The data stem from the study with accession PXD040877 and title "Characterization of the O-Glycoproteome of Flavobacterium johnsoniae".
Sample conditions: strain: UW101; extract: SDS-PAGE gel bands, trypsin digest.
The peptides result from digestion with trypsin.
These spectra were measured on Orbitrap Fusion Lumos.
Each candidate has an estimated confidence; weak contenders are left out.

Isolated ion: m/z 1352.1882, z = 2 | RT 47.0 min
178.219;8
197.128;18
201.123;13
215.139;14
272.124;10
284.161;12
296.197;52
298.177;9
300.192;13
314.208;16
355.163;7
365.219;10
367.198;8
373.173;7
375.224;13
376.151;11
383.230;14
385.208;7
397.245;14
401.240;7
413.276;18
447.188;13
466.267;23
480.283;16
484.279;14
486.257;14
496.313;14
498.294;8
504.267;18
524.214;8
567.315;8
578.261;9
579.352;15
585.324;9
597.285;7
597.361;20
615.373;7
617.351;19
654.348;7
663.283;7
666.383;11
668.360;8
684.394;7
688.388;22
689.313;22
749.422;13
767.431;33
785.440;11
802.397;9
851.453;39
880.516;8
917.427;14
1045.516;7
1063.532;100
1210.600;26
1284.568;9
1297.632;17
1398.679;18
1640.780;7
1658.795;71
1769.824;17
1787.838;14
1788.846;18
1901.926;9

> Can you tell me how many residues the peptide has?
The peptide has 24 residues.

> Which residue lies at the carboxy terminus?
Lysine (K)

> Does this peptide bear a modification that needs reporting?
Modifications to report: none.

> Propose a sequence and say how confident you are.
ITVVTTSTIEPYTSFPDYALELDK (prob. 0.99)

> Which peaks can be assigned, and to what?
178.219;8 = unassigned
197.128;18 = b2-H2O
201.123;13 = internal-TV
215.139;14 = b2
272.124;10 = unassigned
284.161;12 = unassigned
296.197;52 = b3-H2O
298.177;9 = unassigned
300.192;13 = internal-TVV
314.208;16 = b3
355.163;7 = unassigned
365.219;10 = unassigned
367.198;8 = unassigned
373.173;7 = unassigned
375.224;13 = y3
376.151;11 = internal-PDY
383.230;14 = unassigned
385.208;7 = unassigned
397.245;14 = unassigned
401.240;7 = internal-TVVT
413.276;18 = b4
447.188;13 = internal-SFPD
466.267;23 = unassigned
480.283;16 = unassigned
484.279;14 = unassigned
486.257;14 = y4-H2O
496.313;14 = b5-H2O
498.294;8 = unassigned
504.267;18 = y4
524.214;8 = unassigned
567.315;8 = unassigned
578.261;9 = unassigned
579.352;15 = unassigned
585.324;9 = unassigned
597.285;7 = unassigned
597.361;20 = b6-H2O
615.373;7 = b6
617.351;19 = y5
654.348;7 = unassigned
663.283;7 = unassigned
666.383;11 = unassigned
668.360;8 = unassigned
684.394;7 = b7-H2O
688.388;22 = y6
689.313;22 = internal-PDYALE
749.422;13 = unassigned
767.431;33 = unassigned
785.440;11 = b8-H2O
802.397;9 = unassigned
851.453;39 = y7
880.516;8 = unassigned
917.427;14 = unassigned
1045.516;7 = y9-H2O
1063.532;100 = y9
1210.600;26 = y10
1284.568;9 = unassigned
1297.632;17 = y11
1398.679;18 = y12
1640.780;7 = y14-H2O
1658.795;71 = y14
1769.824;17 = y15-H2O
1787.838;14 = y15
1788.846;18 = y15 isotope
1901.926;9 = unassigned

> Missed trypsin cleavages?
It has none.

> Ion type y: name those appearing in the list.
y3, y4, y5, y6, y7, y9, y10, y11, y12, y14 and y15.

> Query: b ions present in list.
b2, b3, b4 and b6.